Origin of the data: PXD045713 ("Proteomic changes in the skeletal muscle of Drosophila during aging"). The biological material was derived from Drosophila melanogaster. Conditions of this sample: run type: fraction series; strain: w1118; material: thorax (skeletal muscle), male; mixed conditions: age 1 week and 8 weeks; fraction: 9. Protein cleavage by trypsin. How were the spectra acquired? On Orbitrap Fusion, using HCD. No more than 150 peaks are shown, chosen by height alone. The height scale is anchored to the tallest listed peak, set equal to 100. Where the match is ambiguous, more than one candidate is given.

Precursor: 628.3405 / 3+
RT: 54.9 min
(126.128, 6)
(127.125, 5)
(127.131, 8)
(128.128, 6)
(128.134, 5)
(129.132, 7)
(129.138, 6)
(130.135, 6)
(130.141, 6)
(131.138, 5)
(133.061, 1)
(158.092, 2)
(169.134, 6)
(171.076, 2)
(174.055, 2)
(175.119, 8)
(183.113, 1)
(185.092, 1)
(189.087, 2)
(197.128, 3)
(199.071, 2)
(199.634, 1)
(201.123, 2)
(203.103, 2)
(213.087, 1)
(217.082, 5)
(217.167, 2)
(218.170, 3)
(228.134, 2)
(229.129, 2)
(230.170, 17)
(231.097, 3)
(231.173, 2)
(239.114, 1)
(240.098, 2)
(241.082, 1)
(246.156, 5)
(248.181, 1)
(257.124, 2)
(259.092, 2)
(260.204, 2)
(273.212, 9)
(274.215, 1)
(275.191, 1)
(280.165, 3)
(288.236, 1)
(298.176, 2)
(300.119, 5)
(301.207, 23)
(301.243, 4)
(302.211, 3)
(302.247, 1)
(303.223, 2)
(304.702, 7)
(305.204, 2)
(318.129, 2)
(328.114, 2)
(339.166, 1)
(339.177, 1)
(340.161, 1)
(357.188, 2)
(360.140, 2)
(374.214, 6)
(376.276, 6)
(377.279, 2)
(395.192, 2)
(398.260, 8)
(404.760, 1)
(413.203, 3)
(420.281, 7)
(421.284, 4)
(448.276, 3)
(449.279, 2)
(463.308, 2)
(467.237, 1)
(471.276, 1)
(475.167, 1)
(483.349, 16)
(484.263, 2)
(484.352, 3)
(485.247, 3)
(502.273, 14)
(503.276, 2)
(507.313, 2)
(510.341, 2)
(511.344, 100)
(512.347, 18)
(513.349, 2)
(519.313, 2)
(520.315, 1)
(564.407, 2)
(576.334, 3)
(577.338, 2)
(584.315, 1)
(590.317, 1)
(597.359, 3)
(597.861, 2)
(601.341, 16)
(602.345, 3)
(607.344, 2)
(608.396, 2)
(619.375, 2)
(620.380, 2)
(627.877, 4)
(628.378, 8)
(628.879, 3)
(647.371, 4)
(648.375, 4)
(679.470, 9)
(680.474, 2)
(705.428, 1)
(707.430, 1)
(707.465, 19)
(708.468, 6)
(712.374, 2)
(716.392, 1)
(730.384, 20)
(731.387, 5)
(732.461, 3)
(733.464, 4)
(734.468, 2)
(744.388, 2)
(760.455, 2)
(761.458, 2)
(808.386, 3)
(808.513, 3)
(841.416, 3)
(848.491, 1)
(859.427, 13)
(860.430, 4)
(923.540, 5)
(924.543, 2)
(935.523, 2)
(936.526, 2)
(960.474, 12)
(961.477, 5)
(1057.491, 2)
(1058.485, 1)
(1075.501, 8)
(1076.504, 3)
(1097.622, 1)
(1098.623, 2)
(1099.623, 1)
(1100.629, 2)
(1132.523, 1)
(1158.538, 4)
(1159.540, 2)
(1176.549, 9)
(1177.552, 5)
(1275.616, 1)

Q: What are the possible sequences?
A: {"[TMT6plex]-APLPVTDTEEVQQAR": 0.99}

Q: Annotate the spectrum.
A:
b(3)+	511.344
b(1)+	301.207
y(6)+	730.384
b(5)+	707.465
b(3)+ iso1	512.347
cleaved tag	230.170
y(5)+	601.341
a(3)+	483.349
y(4)+	502.273
y(7)+	859.427
y(8)+	960.474
a(5)+	679.470
y(10)+	1176.549
a(1)+	273.212
b(2)+	398.260
y(1)+	175.119
reporter ion	127.131
y(9)+	1075.501
reporter ion	129.132
reporter ion	130.141
y(3)+	374.214
reporter ion	130.135
reporter ion	126.128
b(5)+ iso1	708.468
reporter ion	129.138
reporter ion	128.128
PV-CO internal	169.134
y(6)+ iso1	731.387
reporter ion	131.138
TD internal	217.082
reporter ion	128.134
y(2)+	246.156
TDT-H2O internal	300.119
reporter ion	127.125
y(10)+ iso1	1177.552
b(7)+	923.540
y(8)+ iso1	961.477
y(7)+ iso1	860.430
y(10)-H2O+	1158.538
PV internal	197.128
y(9)+ iso1	1076.504
y(4)-NH3+	485.247
y(5)+ iso1	602.345
PVTD internal	413.203
PVT-H2O internal	280.165
a(3)+ iso1	484.352
TE internal	231.097
b(6)+	808.513
b(1)+ iso1	302.211
y(7)-H2O+	841.416
a(5)+ iso1	680.474
TD-CO internal	189.087
TE-CO internal	203.103
PVT internal	298.176
y(4)+ iso1	503.276
y(3)-NH3+	357.188
TD-H2O internal	199.071
y(9)-H2O+	1057.491
cleaved tag iso1	231.173
y(6)-H2O+	712.374
y(1)-NH3+	158.092
b(4)+	608.396
EE internal	259.092
y(2)-NH3+	229.129
TEE internal	360.140
y(10)-H2O+ iso1	1159.540
b(3)+ iso2	513.349
b(7)+ iso1	924.543
y(4)-H2O+	484.263
QQ internal	257.124
VQ internal	228.134
VT internal	201.123
TDT internal	318.129
TE-H2O internal	213.087
a(1)+ iso1	274.215
y(9)-H2O+ iso1	1058.485
y(5)-NH3+	584.315
EE-H2O internal	241.082
y(11)+	1275.616
DTEE internal	475.167
VT-H2O internal	183.113

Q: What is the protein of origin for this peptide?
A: Cuticular protein 72Ec (Cpr72Ec, Q9VV46), residues 103 to 117.

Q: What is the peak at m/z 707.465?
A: The signal at m/z 707.465 corresponds to b(5)+, namely the first 5 residues (APLPV), charge 1+.